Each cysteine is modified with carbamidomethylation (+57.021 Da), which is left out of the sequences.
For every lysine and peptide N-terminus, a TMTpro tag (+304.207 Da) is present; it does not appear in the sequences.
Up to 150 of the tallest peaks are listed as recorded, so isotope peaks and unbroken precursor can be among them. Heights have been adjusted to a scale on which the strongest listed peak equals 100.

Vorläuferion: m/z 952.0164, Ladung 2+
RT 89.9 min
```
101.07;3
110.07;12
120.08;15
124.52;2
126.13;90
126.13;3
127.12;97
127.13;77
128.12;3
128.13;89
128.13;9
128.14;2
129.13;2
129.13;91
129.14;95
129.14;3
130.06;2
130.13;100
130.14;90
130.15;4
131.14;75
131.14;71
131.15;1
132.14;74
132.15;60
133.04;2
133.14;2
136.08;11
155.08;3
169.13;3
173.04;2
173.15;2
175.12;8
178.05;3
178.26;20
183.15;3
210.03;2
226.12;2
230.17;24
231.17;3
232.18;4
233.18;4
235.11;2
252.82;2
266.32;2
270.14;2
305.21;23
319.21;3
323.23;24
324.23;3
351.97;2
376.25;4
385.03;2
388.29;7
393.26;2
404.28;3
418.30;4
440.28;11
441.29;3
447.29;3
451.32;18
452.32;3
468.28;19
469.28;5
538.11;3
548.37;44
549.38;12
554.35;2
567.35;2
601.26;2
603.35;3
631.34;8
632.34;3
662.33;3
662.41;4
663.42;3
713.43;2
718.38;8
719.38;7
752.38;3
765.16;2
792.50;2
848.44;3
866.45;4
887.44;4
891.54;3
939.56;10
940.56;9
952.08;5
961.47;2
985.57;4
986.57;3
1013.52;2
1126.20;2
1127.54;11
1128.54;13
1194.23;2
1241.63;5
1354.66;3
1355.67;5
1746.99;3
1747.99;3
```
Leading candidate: YYSFFDLNPK at M+1
Confidence: leaning, 75%
Alternative assignments: nothing close
Neutral mass: 1902.018 Da (M+1 peak)
Labelled peaks: 451.32 y1 +K | 548.37 y2 +P | 662.41 y3 +N | 468.28 b1 +Y | 631.34 b2 +Y | 718.38 b3 +S | 1127.54 b6 +FFD | 1354.66 b8 +LN | 440.28 a1 | 603.35 a2 | 120.08 immonium F | 136.08 immonium Y | 305.21 tag ion | 126.13 tag reporter | 126.13 tag reporter | 127.12 tag reporter | 127.13 tag reporter | 128.12 tag reporter | 128.13 tag reporter | 128.13 tag reporter | 128.14 tag reporter | 129.13 tag reporter | 129.13 tag reporter | 129.14 tag reporter | 129.14 tag reporter | 130.13 tag reporter | 130.14 tag reporter | 130.15 tag reporter | 131.14 tag reporter | 131.14 tag reporter | 131.15 tag reporter | 132.14 tag reporter | 132.15 tag reporter | 133.14 tag reporter | 441.29 a1 isotope | 452.32 y1 isotope | 469.28 b1 isotope | 549.38 y2 isotope | 632.34 b2 isotope | 663.42 y3 isotope | 719.38 b3 isotope | 1128.54 b6 isotope | 1355.67 b8 isotope

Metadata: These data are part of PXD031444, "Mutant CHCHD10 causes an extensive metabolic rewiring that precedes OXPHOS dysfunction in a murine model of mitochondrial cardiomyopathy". The biological source of the sample is Mus musculus. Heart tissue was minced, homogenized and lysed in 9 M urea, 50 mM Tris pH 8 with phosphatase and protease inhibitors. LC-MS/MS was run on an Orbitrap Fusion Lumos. Recorded for this sample: material: heart. Digestion protease: trypsin. The instrument in this experiment was Orbitrap Fusion Lumos; ions were fragmented by HCD.